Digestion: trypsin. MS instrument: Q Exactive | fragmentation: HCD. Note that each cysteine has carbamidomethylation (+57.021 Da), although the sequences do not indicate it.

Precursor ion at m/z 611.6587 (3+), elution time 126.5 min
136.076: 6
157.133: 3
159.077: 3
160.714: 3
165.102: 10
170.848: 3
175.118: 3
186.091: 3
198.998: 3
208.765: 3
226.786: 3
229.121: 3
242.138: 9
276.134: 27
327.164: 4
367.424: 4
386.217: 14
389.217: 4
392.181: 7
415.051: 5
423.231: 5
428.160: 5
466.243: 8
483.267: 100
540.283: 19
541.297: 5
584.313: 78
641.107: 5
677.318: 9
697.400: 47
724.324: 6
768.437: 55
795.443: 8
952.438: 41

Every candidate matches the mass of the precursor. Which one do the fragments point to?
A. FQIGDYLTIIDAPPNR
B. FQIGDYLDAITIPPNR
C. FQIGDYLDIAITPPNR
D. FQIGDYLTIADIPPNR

Option C. Matched b and y ions: 7 for A, 9 for B, 11 for C and 7 for D.

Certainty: near certain, 99%
Peak labels: 136.08 is Y immonium, 175.12 is y1+, 229.12 is LD internal, 242.14 is y4++, 276.13 is b2+, 386.22 is y3+, 389.22 is b3+, 392.18 is DYL internal, 466.24 is y4-NH3+, 483.27 is y4+, 584.31 is y5+, 697.40 is y6+, 724.32 is b6+, 768.44 is y7+, 952.44 is b8+